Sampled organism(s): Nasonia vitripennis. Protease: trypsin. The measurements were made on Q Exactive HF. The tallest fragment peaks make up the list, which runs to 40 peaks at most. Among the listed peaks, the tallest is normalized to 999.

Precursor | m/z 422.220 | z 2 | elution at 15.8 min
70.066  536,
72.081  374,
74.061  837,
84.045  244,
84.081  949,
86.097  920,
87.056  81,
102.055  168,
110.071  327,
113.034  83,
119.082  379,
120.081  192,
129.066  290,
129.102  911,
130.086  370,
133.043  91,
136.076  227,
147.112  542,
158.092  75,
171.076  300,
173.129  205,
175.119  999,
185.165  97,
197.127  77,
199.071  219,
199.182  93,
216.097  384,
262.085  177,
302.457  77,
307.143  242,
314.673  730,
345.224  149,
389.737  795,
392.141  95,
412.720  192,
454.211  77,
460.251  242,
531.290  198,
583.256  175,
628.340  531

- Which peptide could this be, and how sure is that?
  TNPADVAR (confidence 0.99)

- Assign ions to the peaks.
  70.07 → immonium P
72.08 → immonium V
74.06 → a1
87.06 → immonium N
158.09 → y1-NH3
175.12 → y1
199.07 → b2-NH3
216.10 → b2
314.67 → y6++
345.22 → y3
460.25 → y4
531.29 → y5
628.34 → y6